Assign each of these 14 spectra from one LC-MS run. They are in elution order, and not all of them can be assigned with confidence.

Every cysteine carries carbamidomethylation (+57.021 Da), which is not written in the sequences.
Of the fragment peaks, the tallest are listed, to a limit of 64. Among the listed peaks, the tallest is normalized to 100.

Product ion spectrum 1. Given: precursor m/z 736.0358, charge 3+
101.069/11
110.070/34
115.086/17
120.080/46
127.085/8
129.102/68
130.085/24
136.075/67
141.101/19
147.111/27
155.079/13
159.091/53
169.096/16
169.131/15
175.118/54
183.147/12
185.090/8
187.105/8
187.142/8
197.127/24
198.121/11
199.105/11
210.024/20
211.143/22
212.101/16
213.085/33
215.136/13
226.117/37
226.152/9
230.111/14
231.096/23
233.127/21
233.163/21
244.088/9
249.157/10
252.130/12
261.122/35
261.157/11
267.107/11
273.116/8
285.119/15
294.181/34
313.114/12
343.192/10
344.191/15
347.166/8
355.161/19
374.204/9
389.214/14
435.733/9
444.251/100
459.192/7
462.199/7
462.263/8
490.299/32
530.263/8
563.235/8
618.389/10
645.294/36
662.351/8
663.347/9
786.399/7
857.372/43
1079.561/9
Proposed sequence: KSGAWDPDPATSGGPYKPVFK with an M+1 precursor
How sure: fairly confident
PTMs: none; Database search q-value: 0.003; Precursor neutral mass: 2205.086 Da (M+1 peak); Residues whose order the peaks leave open: K1-A4, P7-D8, P9-Y16
Fragment ions:
| m/z | ion |
|---|---|
| 129.102 | y1-H2O |
| 136.075 | immonium Y |
| 159.091 | immonium W |
| 120.080 | immonium F |
| 857.372 | b8 |
| 645.294 | b6 |
| 294.181 | y2 |
| 490.299 | y4 |
| 147.111 | y1 |
| 197.127 | y3(2+) |
| 130.085 | y1-NH3 |
| 212.101 | internal GGP |
| 344.191 | b4 |
| 389.214 | internal PYK |
| 199.105 | b2-NH3 |
| 198.121 | b2-H2O |
| 618.389 | y5 |
| 530.263 | b5 |

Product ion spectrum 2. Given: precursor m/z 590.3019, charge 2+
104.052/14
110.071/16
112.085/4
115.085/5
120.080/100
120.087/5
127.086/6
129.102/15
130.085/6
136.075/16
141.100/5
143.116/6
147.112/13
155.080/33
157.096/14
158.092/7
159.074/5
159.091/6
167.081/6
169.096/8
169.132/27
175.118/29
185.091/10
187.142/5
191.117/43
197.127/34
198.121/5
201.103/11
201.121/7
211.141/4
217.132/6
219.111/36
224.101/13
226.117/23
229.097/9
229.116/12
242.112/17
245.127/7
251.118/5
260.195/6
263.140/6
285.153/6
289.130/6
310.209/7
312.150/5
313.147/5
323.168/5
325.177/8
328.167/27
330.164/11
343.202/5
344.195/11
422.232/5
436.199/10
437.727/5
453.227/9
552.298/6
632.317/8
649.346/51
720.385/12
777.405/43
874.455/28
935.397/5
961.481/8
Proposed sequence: FASPGAPVFMR
How sure: confident
PTMs: none; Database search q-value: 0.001; Precursor neutral mass: 1178.589 Da; Peptide ends: one end was not made by the enzyme; Residues whose order the peaks leave open: F1-A2, F9-M10
Fragment ions:
| m/z | ion |
|---|---|
| 120.080 | immonium F |
| 649.346 | y5 |
| 777.405 | y7 |
| 191.117 | a2 |
| 219.111 | b2 |
| 197.127 | internal PV |
| 155.080 | internal PG |
| 175.118 | y1 |
| 169.132 | internal PV-CO |
| 226.117 | internal PGA |
| 242.112 | internal SPG |
| 104.052 | immonium M |
| 157.096 | internal SP-CO |
| 224.101 | internal SPG-H2O |
| 720.385 | y6 |
| 344.195 | internal PVF |
| 201.103 | b2-H2O |
| 185.091 | internal SP |
| 436.199 | y3-NH3 |
| 453.227 | y3 |
| 961.481 | y9 |
| 325.177 | y5(2+) |
| 169.096 | internal AP |
| 632.317 | y5-NH3 |
| 158.092 | y1-NH3 |
| 127.086 | internal PG-CO |
| 289.130 | y2-NH3 |
| 167.081 | internal SP-H2O |
| 552.298 | y4 |
| 141.100 | internal AP-CO |
| 323.168 | internal PGAP |
| 313.147 | internal ASPG |
| 437.727 | y8(2+) |
| 159.074 | internal AS |
| 112.085 | immonium R-NH3 |

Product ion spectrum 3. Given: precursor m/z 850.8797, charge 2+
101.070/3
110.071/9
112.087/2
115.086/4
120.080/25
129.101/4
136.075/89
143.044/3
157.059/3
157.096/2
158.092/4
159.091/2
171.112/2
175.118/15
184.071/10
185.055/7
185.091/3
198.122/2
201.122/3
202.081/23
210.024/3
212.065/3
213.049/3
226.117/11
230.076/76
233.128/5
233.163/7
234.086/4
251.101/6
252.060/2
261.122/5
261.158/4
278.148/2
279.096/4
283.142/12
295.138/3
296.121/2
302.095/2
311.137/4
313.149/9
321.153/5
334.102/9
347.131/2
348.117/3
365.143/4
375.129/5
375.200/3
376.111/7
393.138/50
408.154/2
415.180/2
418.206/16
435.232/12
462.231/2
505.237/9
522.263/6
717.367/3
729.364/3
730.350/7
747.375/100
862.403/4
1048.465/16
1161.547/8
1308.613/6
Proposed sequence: NDYFLGEDPQSPYR
How sure: confident
PTMs: none; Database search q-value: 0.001; Precursor neutral mass: 1699.745 Da; Peptide ends: one end was not made by the enzyme; Residues whose order the peaks leave open: N1-D2, G6-E7, P9-Q10, P12-Y13
Fragment ions:
| m/z | ion |
|---|---|
| 747.375 | y6 |
| 136.075 | immonium Y |
| 230.076 | b2 |
| 393.138 | b3 |
| 120.080 | immonium F |
| 202.081 | a2 |
| 418.206 | y3-NH3 |
| 1048.465 | y9 |
| 175.118 | y1 |
| 283.142 | internal YF-CO |
| 435.232 | y3 |
| 226.117 | internal PQ |
| 505.237 | y4-NH3 |
| 313.149 | internal PQS |
| 1161.547 | y10 |
| 233.163 | internal FL-CO |
| 730.350 | y6-NH3 |
| 376.111 | b3-NH3 |
| 522.263 | y4 |
| 251.101 | internal DY-CO |
| 1308.613 | y11 |
| 233.128 | internal PY-CO |
| 261.122 | internal PY |
| 375.129 | b3-H2O |
| 321.153 | y2-NH3 |
| 862.403 | y7 |
| 158.092 | y1-NH3 |
| 261.158 | internal FL |
| 279.096 | internal DY |
| 311.137 | internal YF |
| 365.143 | a3 |
| 213.049 | b2-NH3 |
| 101.070 | immonium Q |
| 729.364 | y6-H2O |
| 185.091 | internal SP |
| 295.138 | internal PQS-H2O |
| 212.065 | b2-H2O |
| 415.180 | internal LGED |
| 198.122 | internal PQ-CO |
| 302.095 | internal GED |
| 157.096 | internal SP-CO |
| 112.087 | immonium R-NH3 |
| 171.112 | internal LG |

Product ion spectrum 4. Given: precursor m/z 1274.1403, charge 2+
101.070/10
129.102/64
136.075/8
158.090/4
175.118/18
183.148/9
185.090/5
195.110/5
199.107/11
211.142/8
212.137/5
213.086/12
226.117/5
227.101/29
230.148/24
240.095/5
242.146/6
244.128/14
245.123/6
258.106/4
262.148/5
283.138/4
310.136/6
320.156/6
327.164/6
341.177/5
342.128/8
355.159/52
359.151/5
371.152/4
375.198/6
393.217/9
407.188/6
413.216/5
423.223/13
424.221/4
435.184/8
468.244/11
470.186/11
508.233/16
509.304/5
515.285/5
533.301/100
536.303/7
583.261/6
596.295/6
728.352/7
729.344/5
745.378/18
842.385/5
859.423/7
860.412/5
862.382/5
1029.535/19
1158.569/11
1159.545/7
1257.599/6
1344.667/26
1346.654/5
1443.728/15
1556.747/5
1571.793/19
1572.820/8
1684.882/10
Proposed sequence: TKYDPEQIQVSVEGLNPDGTLSR with an M+1 precursor
How sure: confident
PTMs: none; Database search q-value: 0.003; Precursor neutral mass: 2546.266 Da (M+1 peak); Residues whose order the peaks leave open: T1-K2, P5-Q7, S11-V12, G14-L15, P17-D18, G19-L21
Fragment ions:
| m/z | ion |
|---|---|
| 533.301 | y5 |
| 355.159 | internal PEQ |
| 227.101 | internal PE |
| 1344.667 | y13 |
| 230.148 | b2 |
| 1571.793 | y15 |
| 1029.535 | y10 |
| 745.378 | y7 |
| 175.118 | y1 |
| 508.233 | b4 |
| 1443.728 | y14 |
| 213.086 | internal DP |
| 1158.569 | y11 |
| 468.244 | internal PEQI |
| 199.107 | internal PE-CO |
| 470.186 | internal DPEQ |
| 101.070 | immonium Q |
| 1684.882 | y16 |
| 393.217 | b3 |
| 342.128 | internal DPE |
| 136.075 | immonium Y |
| 728.352 | y7-NH3 |
| 859.423 | y8 |
| 245.123 | y2-NH3 |
| 407.188 | internal KYD |
| 242.146 | internal QI |
| 375.198 | b3-H2O |
| 212.137 | b2-H2O |
| 862.382 | b7 |
| 515.285 | y5-H2O |
| 262.148 | y2 |
| 185.090 | internal DP-CO |
| 842.385 | y8-NH3 |
| 1556.747 | b14-H2O |
| 240.095 | internal EQ-H2O |
| 371.152 | internal PDGT |
| 258.106 | internal EQ |
| 158.090 | y1-NH3 |

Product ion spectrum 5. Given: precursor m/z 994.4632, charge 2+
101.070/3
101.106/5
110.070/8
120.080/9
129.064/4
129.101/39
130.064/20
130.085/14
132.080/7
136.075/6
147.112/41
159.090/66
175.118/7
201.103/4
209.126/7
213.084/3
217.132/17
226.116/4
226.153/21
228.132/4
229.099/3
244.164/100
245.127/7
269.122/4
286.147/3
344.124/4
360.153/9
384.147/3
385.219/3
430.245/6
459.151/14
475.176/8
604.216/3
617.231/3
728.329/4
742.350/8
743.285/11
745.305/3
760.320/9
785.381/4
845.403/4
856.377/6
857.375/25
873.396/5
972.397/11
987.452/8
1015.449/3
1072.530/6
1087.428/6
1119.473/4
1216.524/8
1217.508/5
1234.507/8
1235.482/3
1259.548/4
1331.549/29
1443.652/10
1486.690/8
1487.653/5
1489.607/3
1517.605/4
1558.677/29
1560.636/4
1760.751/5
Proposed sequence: AGVPFDDERIPMDDWPK
How sure: leaning
Precursor neutral mass: 1986.912 Da
Fragment ions:
| m/z | ion |
|---|---|
| 244.164 | y2 |
| 159.090 | immonium W |
| 147.112 | y1 |
| 129.101 | y1-H2O |
| 1558.677 | b14 |
| 226.153 | y2-H2O |
| 217.132 | internal PF-CO |
| 459.151 | internal PMDD |
| 130.085 | y1-NH3 |
| 1443.652 | b13 |
| 760.320 | internal PFDDER |
| 360.153 | internal PFD |
| 120.080 | immonium F |
| 987.452 | b9 |
| 475.176 | internal PFDD |
| 245.127 | internal PF |
| 430.245 | y3 |
| 101.106 | immonium K |
| 1760.751 | y14 |
| 344.124 | internal PMD |
| 129.064 | b2 |
| 201.103 | internal PM-CO |
| 228.132 | b3 |
| 286.147 | internal ER |
| 229.099 | internal PM |
| 101.070 | a2 |

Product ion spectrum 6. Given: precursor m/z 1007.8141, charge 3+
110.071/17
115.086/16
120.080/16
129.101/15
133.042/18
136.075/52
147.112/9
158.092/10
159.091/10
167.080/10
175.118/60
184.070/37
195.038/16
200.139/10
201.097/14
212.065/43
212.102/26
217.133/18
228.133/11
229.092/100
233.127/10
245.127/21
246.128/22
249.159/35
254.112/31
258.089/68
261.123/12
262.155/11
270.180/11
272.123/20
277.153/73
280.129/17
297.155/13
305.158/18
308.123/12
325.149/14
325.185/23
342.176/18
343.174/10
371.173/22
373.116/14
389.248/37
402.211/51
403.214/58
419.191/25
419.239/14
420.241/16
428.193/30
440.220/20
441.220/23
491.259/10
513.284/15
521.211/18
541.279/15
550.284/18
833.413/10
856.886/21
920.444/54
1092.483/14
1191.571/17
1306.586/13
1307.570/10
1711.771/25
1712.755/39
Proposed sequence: NNLDPCIGLVTLPGNHDVGDSPTMDTIR
How sure: fairly confident
PTMs: only the fixed ones; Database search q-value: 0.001; Precursor neutral mass: 3020.420 Da; Peptide ends: one end was not made by the enzyme; Residues whose order the peaks leave open: D4-L12, P13-H16, G19-D20, P22-D25, T26-I27
Fragment ions:
| m/z | ion |
|---|---|
| 229.092 | b2 |
| 175.118 | y1 |
| 920.444 | y8 |
| 212.065 | b2-NH3 |
| 389.248 | y3 |
| 428.193 | internal PCIG |
| 1711.771 | y16 |
| 371.173 | internal PCI |
| 272.123 | internal DVG |
| 133.042 | immonium C(cam) |
| 342.176 | b3 |
| 521.211 | internal PGNHD |
| 1191.571 | y11 |
| 110.071 | immonium H |
| 541.279 | internal PCIGL |
| 373.116 | internal DPC |
| 325.149 | b3-NH3 |
| 1092.483 | y10 |
| 201.097 | a2 |
| 1306.586 | y12 |
| 270.180 | internal GLV |
| 833.413 | y7 |
| 158.092 | y1-NH3 |

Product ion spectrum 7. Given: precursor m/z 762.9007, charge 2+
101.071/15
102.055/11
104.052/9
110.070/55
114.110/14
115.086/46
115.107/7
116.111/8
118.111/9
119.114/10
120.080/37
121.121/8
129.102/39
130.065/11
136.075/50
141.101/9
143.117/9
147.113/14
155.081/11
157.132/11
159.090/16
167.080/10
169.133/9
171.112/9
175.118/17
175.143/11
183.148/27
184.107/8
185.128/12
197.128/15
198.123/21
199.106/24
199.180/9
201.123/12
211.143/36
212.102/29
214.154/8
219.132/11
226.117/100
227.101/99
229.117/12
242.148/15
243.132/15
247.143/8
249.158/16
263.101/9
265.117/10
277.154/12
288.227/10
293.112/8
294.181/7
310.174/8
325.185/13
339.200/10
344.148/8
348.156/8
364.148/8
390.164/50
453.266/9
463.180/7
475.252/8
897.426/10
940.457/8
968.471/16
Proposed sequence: KYLTDFEALPQIS
How sure: tentative
Precursor neutral mass: 1523.787 Da
Fragment ions:
| m/z | ion |
|---|---|
| 136.075 | immonium Y |
| 120.080 | immonium F |
| 968.471 | b8 |
| 101.071 | immonium Q |
| 201.123 | y2-H2O |
| 102.055 | immonium E |
| 219.132 | y2 |
| 897.426 | b7 |

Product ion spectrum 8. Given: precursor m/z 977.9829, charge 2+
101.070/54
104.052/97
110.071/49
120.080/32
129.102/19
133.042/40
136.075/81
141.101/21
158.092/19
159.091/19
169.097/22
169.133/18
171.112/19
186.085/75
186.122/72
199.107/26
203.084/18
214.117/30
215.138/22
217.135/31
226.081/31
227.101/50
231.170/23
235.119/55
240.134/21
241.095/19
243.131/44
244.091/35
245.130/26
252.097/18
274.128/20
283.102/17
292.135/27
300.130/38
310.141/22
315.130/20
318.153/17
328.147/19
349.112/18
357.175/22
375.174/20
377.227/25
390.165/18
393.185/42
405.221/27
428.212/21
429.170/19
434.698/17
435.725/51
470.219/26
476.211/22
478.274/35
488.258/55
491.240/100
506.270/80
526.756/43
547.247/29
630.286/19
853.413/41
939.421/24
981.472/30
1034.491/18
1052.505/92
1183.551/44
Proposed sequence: IGPHTPSYQAMLENANVL
How sure: fairly confident
PTMs: none; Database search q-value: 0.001; Precursor neutral mass: 1953.951 Da; Peptide ends: one end was not made by the enzyme; Residues whose order the peaks leave open: I1-G2, P3-H4, P6-Y8, L12-N16, V17-L18
Fragment ions:
| m/z | ion |
|---|---|
| 491.240 | b9(2+) |
| 104.052 | immonium M |
| 1052.505 | b10 |
| 136.075 | immonium Y |
| 506.270 | b5 |
| 488.258 | b5-H2O |
| 101.070 | immonium Q |
| 110.071 | immonium H |
| 1183.551 | b11 |
| 526.756 | b10(2+) |
| 393.185 | internal GPHT |
| 853.413 | b8 |
| 300.130 | internal NAN |
| 478.274 | a5 |
| 981.472 | b9 |
| 547.247 | internal PSYQA |
| 405.221 | b4 |
| 377.227 | a4 |
| 231.170 | y2 |
| 357.175 | internal LEN |
| 476.211 | internal PSYQ |
| 428.212 | internal LENA |
| 315.130 | internal ENA |
| 171.112 | b2 |
| 429.170 | internal ENAN |
| 1034.491 | b10-H2O |

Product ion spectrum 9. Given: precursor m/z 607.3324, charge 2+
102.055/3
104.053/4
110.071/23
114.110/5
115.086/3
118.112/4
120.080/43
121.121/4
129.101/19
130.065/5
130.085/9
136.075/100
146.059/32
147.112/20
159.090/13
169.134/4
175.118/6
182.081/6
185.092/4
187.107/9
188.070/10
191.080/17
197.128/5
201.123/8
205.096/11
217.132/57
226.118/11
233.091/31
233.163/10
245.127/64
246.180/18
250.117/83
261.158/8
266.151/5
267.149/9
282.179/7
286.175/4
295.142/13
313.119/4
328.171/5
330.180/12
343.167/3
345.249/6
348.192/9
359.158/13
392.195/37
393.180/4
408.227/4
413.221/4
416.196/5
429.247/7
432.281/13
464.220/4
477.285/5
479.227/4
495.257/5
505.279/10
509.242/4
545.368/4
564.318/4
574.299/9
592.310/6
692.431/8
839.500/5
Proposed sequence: NYPFFLSVVK
How sure: fairly confident
PTMs: none; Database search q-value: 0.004; Precursor neutral mass: 1212.650 Da; Peptide ends: one end was not made by the enzyme; Residues whose order the peaks leave open: N1-P3
Fragment ions:
| m/z | ion |
|---|---|
| 136.075 | immonium Y |
| 250.117 | a2 |
| 120.080 | immonium F |
| 392.195 | internal PFF |
| 147.112 | y1 |
| 129.101 | y1-H2O |
| 246.180 | y2 |
| 432.281 | y4 |
| 330.180 | internal FLS-H2O |
| 505.279 | internal PFFL |
| 130.085 | y1-NH3 |
| 348.192 | internal FLS |
| 692.431 | y6 |
| 592.310 | internal PFFLS |
| 345.249 | y3 |
| 839.500 | y7 |
| 495.257 | internal FFLS |
| 408.227 | internal FFL |
| 545.368 | y5 |
| 286.175 | internal SVV |

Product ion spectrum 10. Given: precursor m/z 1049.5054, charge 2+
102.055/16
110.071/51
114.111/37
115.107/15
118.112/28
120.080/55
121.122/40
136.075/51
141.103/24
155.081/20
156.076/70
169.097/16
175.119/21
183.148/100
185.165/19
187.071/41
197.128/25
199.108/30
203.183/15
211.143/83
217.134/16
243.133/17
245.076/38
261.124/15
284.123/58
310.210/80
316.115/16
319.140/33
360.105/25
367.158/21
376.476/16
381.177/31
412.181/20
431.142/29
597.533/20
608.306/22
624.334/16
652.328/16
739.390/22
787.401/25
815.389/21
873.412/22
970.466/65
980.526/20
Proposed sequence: ADEDFPIVIQPPADGTLYH
How sure: leaning
Precursor neutral mass: 2096.996 Da
Fragment ions:
| m/z | ion |
|---|---|
| 310.210 | internal PIV |
| 156.076 | y1 |
| 970.466 | y9 |
| 284.123 | internal PAD |
| 120.080 | immonium F |
| 136.075 | immonium Y |
| 110.071 | immonium H |
| 187.071 | b2 |
| 319.140 | y2 |
| 381.177 | internal PPAD |
| 431.142 | b4 |
| 360.105 | internal DED |
| 873.412 | y8 |
| 316.115 | b3 |
| 102.055 | immonium E |

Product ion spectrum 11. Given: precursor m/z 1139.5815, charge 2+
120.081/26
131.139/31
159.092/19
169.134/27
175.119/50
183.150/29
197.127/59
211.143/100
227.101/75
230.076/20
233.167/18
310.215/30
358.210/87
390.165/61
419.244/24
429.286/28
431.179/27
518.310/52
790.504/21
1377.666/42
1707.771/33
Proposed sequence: VPLFLTNDGQMIVESDVIMR with an M+1 precursor
How sure: fairly confident
PTMs: none; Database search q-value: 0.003; Precursor neutral mass: 2277.148 Da (M+1 peak); Residues whose order the peaks leave open: V1-P2, F4-L5, T6-D8, G9-D16, I18-M19
Fragment ions:
| m/z | ion |
|---|---|
| 358.210 | internal PLF |
| 197.127 | b2 |
| 518.310 | y4 |
| 175.119 | y1 |
| 1377.666 | y12 |
| 1707.771 | y15 |
| 310.215 | b3 |
| 431.179 | internal VESD |
| 169.134 | a2 |
| 120.081 | immonium F |
| 419.244 | y3 |

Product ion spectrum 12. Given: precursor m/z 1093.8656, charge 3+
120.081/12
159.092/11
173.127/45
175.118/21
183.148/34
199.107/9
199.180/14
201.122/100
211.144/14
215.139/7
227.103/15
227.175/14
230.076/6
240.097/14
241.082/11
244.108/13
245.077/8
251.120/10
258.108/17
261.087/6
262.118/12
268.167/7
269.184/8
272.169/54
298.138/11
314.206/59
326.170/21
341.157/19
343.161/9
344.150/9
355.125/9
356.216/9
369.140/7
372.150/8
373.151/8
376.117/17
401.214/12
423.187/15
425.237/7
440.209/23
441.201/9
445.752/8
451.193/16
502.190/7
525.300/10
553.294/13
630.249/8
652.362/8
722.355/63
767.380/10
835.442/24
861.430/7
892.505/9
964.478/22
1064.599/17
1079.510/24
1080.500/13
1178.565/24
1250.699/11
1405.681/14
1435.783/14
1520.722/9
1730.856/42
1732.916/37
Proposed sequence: SLLIEQENFMEDVPLDNLVDELPSHEPR with an M+1 precursor
How sure: leaning
Other possibilities: SLLIEQEN(deam)FMEDVPLDNLVDELPSHEPR, doubtful
Precursor neutral mass: 3278.575 Da (M+1 peak)
Fragment ions for the leading candidate:
| m/z | ion |
|---|---|
| 201.122 | b2 |
| 722.355 | y6 |
| 314.206 | b3 |
| 272.169 | y2 |
| 173.127 | a2 |
| 1730.856 | y15 |
| 183.148 | internal PL-CO |
| 1079.510 | y9 |
| 835.442 | y7 |
| 1178.565 | y10 |
| 440.209 | internal PLDN |
| 964.478 | y8 |
| 326.170 | internal PLD |
| 175.118 | y1 |
| 376.117 | internal MED |
| 258.108 | internal EQ |
| 451.193 | internal PSHE |
| 227.103 | internal EP |
| 1405.681 | y12 |
| 227.175 | internal LL |
| 211.144 | internal PL |
| 199.180 | internal LL-CO |
| 240.097 | internal EQ-H2O |
| 553.294 | internal PLDNL |
| 120.081 | immonium F |
| 262.118 | internal NF |
| 401.214 | y3 |
| 199.107 | internal EP-CO |
| 343.161 | internal LDN |
| 1520.722 | y13 |
| 356.216 | internal LIE |
| 652.362 | internal PLDNLV |
| 245.077 | internal ED |
| 372.150 | internal QEN |
| 425.237 | internal DVPL |
| 261.087 | internal ME |
| 230.076 | internal DN |

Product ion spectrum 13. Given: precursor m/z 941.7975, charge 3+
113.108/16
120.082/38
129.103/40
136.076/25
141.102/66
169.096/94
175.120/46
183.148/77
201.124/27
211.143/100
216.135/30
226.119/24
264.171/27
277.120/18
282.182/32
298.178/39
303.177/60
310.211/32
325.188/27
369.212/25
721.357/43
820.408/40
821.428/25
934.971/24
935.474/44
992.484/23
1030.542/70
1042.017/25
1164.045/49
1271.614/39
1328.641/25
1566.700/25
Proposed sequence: APLSKDEVDALFEELNPLVSTTEQR, carrying a sodium ion in place of a proton (+21.982 Da) at an undetermined site
How sure: fairly confident
Precursor neutral mass: 2822.371 Da
Fragment ions:
| m/z | ion |
|---|---|
| 211.143 | internal PL |
| 169.096 | b2 |
| 183.148 | internal PL-CO |
| 1030.542 | y9 |
| 141.102 | a2 |
| 303.177 | y2 |
| 1164.045 | y20(2+) |
| 175.120 | y1 |
| 935.474 | y16(2+)+i |
| 721.357 | y6 |
| 820.408 | y7 |
| 1271.614 | y22(2+) |
| 298.178 | internal PLS |
| 120.082 | immonium F |
| 310.211 | internal PLV |
| 282.182 | b3 |
| 216.135 | internal SK |
| 201.124 | internal LS |
| 325.188 | internal LNP |
| 264.171 | b3-H2O |
| 369.212 | b4 |
| 1042.017 | y18(2+) |
| 1566.700 | b14 |
| 934.971 | y16(2+) |
| 992.484 | y17(2+) |

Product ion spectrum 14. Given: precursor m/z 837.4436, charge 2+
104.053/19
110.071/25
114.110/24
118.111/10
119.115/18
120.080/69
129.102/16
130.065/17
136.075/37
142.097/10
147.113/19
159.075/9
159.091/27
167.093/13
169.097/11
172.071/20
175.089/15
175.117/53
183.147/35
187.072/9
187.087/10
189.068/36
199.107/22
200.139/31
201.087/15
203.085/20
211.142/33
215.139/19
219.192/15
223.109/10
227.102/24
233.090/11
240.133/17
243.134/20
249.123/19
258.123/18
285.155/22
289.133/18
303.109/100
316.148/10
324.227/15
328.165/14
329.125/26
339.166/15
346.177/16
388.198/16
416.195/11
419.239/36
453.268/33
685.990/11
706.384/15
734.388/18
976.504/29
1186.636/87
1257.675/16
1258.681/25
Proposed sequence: MGNIAPLLEISDLMR with an M+1 precursor
How sure: confident
PTMs: none; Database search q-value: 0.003; Precursor neutral mass: 1672.873 Da (M+1 peak); Residues whose order the peaks leave open: M1-G2, P6-L7, L8-D12, L13-M14
Fragment ions:
| m/z | ion |
|---|---|
| 303.109 | b3 |
| 1186.636 | y10 |
| 175.117 | y1 |
| 419.239 | y3 |
| 189.068 | b2 |
| 453.268 | internal PLLE |
| 976.504 | y8 |
| 1258.681 | y11+i |
| 285.155 | internal GNI |
| 104.053 | immonium M |
| 289.133 | y2-NH3 |
| 1257.675 | y11 |
| 388.198 | a4 |
| 324.227 | internal PLL |
| 416.195 | b4 |
| 316.148 | internal ISD |

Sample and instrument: Organisms in this study: Rattus norvegicus and Clonorchis sinensis. Experimental condition: time: adult stage. enzyme=trypsin. Spectrometer: LTQ Orbitrap Elite.